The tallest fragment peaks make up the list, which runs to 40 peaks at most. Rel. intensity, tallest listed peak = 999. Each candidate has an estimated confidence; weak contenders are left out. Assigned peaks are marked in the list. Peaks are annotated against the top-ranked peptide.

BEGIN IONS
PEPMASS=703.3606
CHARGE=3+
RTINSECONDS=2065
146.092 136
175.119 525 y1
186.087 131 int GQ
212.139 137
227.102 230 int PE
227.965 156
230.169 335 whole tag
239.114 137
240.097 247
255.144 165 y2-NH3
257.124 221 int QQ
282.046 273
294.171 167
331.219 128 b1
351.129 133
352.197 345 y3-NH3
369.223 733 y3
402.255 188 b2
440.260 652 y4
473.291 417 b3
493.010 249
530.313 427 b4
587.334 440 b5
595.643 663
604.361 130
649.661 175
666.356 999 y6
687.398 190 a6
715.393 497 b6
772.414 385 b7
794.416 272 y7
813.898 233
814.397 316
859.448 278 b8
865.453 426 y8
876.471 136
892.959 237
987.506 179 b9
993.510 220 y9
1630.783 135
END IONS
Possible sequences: {"(tmt)-TAAGGQGSQQQAQPEAPPR": "confident"}
Chemical formula: C84[13C]4H143N28[15N]O31
Theoretical neutral mass: 2107.0609 Da
Mass error: -0.5 ppm
Explained intensity: 70%
Cleavages seen: 16 of 18
Protein: non-specific serine/threonine protein kinase (msn, Q9W002)
Residues: 514-532
Order taken from the database: P14-E15

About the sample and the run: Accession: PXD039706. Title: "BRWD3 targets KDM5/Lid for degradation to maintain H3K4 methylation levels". Origin (species): Drosophila melanogaster. Recorded for this sample: material: embryos; time: 18-24 h after egg laying; extract: anti-HA immunoprecipitation; mixed conditions: BRWD3-HA IP and Oregon-R control IP, 3 replicates each. The digestion used trypsin. The measurements used Orbitrap Fusion as the mass spectrometer and HCD for fragmentation.